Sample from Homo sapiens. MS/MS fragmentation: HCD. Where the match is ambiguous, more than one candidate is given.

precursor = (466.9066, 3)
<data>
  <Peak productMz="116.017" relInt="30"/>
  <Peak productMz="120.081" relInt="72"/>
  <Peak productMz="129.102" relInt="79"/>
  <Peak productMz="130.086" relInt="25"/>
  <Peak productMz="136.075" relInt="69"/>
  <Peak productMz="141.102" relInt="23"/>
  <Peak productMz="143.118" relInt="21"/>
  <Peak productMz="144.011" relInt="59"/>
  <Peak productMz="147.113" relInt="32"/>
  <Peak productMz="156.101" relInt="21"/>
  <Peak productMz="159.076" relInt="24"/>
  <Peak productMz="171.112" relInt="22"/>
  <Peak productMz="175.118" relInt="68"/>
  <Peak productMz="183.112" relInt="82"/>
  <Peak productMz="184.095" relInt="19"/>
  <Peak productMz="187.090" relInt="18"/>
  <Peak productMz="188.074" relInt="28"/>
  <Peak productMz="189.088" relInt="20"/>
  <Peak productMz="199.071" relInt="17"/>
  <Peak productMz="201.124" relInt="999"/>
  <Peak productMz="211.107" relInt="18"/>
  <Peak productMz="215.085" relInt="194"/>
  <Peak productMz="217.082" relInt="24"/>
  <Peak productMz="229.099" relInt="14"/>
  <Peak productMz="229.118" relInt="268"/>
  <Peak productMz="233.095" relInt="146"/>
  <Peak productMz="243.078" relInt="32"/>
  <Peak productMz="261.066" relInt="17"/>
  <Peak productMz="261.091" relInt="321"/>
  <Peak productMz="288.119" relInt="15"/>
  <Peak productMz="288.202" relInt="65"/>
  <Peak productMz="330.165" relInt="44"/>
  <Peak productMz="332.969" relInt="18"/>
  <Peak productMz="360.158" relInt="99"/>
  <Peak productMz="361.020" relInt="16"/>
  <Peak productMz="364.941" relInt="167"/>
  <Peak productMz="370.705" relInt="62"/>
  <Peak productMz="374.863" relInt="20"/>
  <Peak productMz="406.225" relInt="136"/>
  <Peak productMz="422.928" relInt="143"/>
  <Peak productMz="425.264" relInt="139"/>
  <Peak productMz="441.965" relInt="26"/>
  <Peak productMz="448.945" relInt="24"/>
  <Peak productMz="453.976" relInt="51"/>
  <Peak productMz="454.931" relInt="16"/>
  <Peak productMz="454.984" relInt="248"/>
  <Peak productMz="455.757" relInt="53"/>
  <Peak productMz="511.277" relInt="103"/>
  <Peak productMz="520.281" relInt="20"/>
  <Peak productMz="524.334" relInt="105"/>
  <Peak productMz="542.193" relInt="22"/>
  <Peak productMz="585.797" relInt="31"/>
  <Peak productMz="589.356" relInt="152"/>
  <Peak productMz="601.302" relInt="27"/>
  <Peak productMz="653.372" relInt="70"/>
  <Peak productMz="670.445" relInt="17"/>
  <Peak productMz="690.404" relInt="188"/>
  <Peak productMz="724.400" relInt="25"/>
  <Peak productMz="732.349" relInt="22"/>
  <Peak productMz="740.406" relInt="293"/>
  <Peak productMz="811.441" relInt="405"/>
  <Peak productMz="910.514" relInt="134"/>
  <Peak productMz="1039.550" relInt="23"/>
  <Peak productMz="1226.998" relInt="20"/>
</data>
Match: DLMEVASEVHIR - high
Modified residues: none
Molecular formula: C59H99N17O20S
Monoisotopic mass: 1397.6973 Da
Error: +0.5 ppm
Intensity explained: 65%
Source protein: Ceramide kinase-like protein (CERKL, Q49MI3)
Location: 528-539
Species: Homo sapiens
Measured neutral mass: 1397.698 Da
Annotated peaks: 175.118 y1 +R; 288.202 y2 +I; 425.264 y3 +H; 524.334 y4 +V; 653.372 y5 +E; 740.406 y6 +S; 370.705 y6^2; 811.441 y7 +A; 406.225 y7^2; 910.514 y8 +V; 455.757 y8^2; 1039.550 y9 +E; 520.281 y9^2; 585.797 y10^2 +M; 229.118 b2 +DL; 360.158 b3 +M; 511.277 y9-18^2; 211.107 b2-18; 201.124 a2; 143.118 VA-28 internal; 159.076 AS internal; 171.112 VA internal; 189.088 SE-28 internal; 199.071 SE-18 internal; 217.082 SE internal; 233.095 ME-28 internal; 243.078 ME-18 internal; 261.091 ME internal; 288.119 ASE internal